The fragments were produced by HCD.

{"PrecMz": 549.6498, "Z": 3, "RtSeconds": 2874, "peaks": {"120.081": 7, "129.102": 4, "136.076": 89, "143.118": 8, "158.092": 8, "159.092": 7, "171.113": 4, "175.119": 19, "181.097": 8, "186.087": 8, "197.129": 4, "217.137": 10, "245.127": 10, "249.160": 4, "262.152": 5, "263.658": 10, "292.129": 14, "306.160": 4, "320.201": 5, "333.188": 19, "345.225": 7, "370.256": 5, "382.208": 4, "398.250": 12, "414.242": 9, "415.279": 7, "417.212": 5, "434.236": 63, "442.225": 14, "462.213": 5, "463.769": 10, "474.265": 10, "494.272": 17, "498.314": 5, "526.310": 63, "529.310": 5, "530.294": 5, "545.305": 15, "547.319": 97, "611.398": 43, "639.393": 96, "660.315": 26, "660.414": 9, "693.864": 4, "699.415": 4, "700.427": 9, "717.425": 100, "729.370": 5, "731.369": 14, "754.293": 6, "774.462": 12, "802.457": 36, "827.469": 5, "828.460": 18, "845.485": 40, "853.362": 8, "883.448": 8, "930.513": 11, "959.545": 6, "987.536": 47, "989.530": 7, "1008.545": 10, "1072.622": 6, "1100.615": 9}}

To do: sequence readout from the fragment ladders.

A precursor at m/z 549.6498 with charge 3+ means a neutral mass of 1645.928 Da.

y-ion ladder, read starting at the C-terminus, from H2O plus a proton (19.018):
y1 175.119: +156.101 = R
y2 262.152: +87.033 = S
y3 333.188: +71.036 = A
y4 434.236: +101.048 = T
y5 547.319: +113.083 = L/I
y7 717.425: +170.106 = possibly A + V, or G + L/I (order not shown)
y8 845.485: +128.060 = Q
y9 1008.545: +163.060 = Y
Gap from the last y ion to MH+: 638.39 = a gap of unknown composition

Beginning at a proton (1.007), read the b ions from the N-terminus:
b? 398.250: +397.243 = a gap of unknown composition
b? 526.310: +128.060 = Q
b? 639.393: +113.083 = L/I
b? 802.457: +163.064 = Y
b? 930.513: +128.056 = Q
b? 987.536: +57.023 = G
b? 1100.615: +113.079 = L/I

The steps fix [397.243 Da]QLYQGLLTASR, where a mass stands for residues that they leave open. Mass does not tell L from I, so L stands for either.

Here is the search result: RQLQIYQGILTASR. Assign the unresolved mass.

RQL weighs 397.244, for the gap of 397.243.
Peptide mass: 1645.926 Da (calculated).

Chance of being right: 99%
Peak annotations:
136.076,imm Y
143.118,internal GI-CO
158.092,y1-NH3
171.113,internal GI
175.119,y1
186.087,internal QG
245.127,y2-NH3
262.152,y2
263.658,b4²⁺
292.129,internal YQ
320.201,b5²⁺
333.188,y3
370.256,a3
398.250,b3
414.242,y8-H2O²⁺
417.212,y4-NH3
434.236,y4
494.272,b8²⁺
498.314,a4
526.310,b4
529.310,y5-H2O
530.294,y5-NH3
547.319,y5
611.398,a5
639.393,b5
699.415,y7-H2O
717.425,y7
774.462,a6
802.457,b6
827.469,y8-H2O
828.460,y8-NH3
845.485,y8
930.513,b7
959.545,a8
987.536,b8
1008.545,y9
1072.622,a9
1100.615,b9